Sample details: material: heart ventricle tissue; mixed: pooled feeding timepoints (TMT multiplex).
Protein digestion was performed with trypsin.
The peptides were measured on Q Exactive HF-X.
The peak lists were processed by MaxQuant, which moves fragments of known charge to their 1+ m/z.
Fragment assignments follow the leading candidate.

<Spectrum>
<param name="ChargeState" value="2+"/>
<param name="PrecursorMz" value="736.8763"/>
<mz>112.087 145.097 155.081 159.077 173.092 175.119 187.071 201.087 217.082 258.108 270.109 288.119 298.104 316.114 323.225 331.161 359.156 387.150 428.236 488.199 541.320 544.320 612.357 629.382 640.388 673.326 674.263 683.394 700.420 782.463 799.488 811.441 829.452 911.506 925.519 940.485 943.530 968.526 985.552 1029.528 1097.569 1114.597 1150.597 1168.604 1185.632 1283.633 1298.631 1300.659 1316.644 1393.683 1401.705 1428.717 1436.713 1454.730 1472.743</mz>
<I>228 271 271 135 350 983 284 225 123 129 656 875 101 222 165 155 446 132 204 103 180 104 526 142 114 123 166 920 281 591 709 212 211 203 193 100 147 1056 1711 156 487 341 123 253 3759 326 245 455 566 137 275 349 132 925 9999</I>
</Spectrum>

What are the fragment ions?
112.087 is imm R-NH3, 145.097 is a2, 155.081 is b2-H2O, 159.077 is int. DA-CO, 173.092 is b2, 175.119 is y1, 187.071 is int. DA, 201.087 is int. AE, 217.082 is int. TD, 258.108 is int. AEG, 270.109 is b3-H2O, 288.119 is b3, 298.104 is int. DAE-H2O, 316.114 is int. DAE, 331.161 is a4, 359.156 is b4, 387.150 is int. AEGE, 428.236 is y3-NH3, 488.199 is b5, 541.320 is y4-NH3, 612.357 is y5-NH3, 629.382 is y5, 674.263 is b7, 683.394 is y6-NH3, 700.420 is y6, 782.463 is y7-NH3, 799.488 is y7, 911.506 is y8-NH3, 968.526 is y9-NH3, 985.552 is y9, 1097.569 is y10-NH3, 1114.597 is y10, 1168.604 is y11-NH3, 1185.632 is y11, 1283.633 is y12-NH3, 1298.631 is b13, 1300.659 is y12, 1401.705 is y13, 1472.743 is p

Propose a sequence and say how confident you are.
1. ATDAEGEVAALNRR - very strong

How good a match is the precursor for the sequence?
The deviation from the calculated m/z of 736.8762 is +0.1 ppm.